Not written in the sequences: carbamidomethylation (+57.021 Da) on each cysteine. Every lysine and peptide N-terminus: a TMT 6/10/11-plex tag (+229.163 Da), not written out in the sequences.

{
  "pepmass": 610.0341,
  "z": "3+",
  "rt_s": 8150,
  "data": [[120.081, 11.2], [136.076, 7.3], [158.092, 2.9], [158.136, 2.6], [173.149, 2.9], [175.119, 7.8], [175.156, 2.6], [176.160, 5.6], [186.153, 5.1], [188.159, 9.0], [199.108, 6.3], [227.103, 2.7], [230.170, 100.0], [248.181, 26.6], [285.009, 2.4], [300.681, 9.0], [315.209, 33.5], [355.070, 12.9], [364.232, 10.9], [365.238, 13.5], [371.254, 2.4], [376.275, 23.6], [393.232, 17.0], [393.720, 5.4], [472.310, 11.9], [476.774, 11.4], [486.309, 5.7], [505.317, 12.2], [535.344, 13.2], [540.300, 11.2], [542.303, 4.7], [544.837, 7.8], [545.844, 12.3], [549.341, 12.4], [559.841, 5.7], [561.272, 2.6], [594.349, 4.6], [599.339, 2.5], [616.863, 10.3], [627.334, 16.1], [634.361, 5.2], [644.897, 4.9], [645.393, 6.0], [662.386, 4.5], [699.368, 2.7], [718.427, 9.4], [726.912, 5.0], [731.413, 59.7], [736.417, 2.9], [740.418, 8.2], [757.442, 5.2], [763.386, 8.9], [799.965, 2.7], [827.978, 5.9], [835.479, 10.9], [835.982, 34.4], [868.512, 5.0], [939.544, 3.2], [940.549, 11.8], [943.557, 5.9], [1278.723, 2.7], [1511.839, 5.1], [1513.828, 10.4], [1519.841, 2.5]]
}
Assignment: YFSLKPEEK
Certainty: 0.99
Modifications: only the fixed ones | Elemental formula: C78[13C]12H141N14[15N]3O22 | Calculated mass: 1827.0751 Da | Mass error: +3.0 ppm | Explained intensity: 48% | Bonds covered: 8 of 8 | From protein: CD2-associated protein (CD2AP, Q9Y5K6) | Observed mass: 1827.080 Da | Residues the ladder does not order: none
Ions assigned: cleaved tag = 230.17 | y4 = 731.41 | y1 = 376.28 | b1 = 393.23 | b3 = 627.33 | a1 = 365.24 | b5^2 = 549.34 | y2 = 505.32 | immonium F = 120.08 | b2 = 540.30 | y8^2 = 718.43 | b4 = 740.42 | y5^2 = 544.84 | immonium Y = 136.08 | y3 = 634.36 | b8^2 = 726.91 | y7^2 = 644.90 | b7^2 = 662.39 | a3 = 599.34

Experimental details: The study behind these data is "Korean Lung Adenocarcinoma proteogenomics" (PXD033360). The analysed material came from Homo sapiens. The sample: material: lung tissue; clinical group: never-smoker lung adenocarcinoma without EGFR or ALK alteration; extract: tryptic peptides, high-pH reversed-phase fraction, global proteome; fraction: 20. Proteolysis was carried out with trypsin. For these measurements the instrument was Q Exactive and fragmentation was done by HCD.